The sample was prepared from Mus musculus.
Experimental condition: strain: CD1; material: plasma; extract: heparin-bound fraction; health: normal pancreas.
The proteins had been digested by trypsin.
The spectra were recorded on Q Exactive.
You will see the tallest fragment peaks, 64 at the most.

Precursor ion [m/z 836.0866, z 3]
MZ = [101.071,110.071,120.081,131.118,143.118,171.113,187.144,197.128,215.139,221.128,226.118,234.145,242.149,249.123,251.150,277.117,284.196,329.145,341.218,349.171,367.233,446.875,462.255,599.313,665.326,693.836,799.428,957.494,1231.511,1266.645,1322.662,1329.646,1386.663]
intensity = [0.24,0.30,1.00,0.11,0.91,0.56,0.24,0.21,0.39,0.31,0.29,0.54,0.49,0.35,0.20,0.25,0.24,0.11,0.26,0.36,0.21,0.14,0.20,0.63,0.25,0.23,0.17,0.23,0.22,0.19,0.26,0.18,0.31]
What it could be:
#1 GLLTFETSSALGPQM(ox)SATVHLDSK	90%
Modifications: oxidation on M15 | Formula: C108H176N28O38S | Error: -1.6 ppm | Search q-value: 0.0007 | Protein: Apolipoprotein B-100 (Apob, E9Q414) | Location: 1451-1474 | Precursor neutral mass: 2505.238 Da | Residues whose order the peaks leave open: G1-L2, T4-L11, P13-M15, S16-A17, T18-V19, S23-K24
Explained peaks: 120.081 is imm F, 143.118 is a2, 599.313 is y5, 171.113 is b2, 234.145 is y2, 242.149 is internal ALG, 215.139 is internal LT, 349.171 is y3, 249.123 is internal TF, 221.128 is internal TF-CO, 1386.663 is y13, 110.071 is imm H, 226.118 is internal PQ, 1322.662 is y13-CH4SO, 277.117 is internal FE, 665.326 is y12++, 101.071 is imm Q, 187.144 is internal LT-CO, 284.196 is b3, 693.836 is y13++, 957.494 is y9, 367.233 is b4-H2O, 197.128 is internal LT-H2O, 251.150 is internal HL, 462.255 is y4, 1329.646 is y12, 799.428 is y7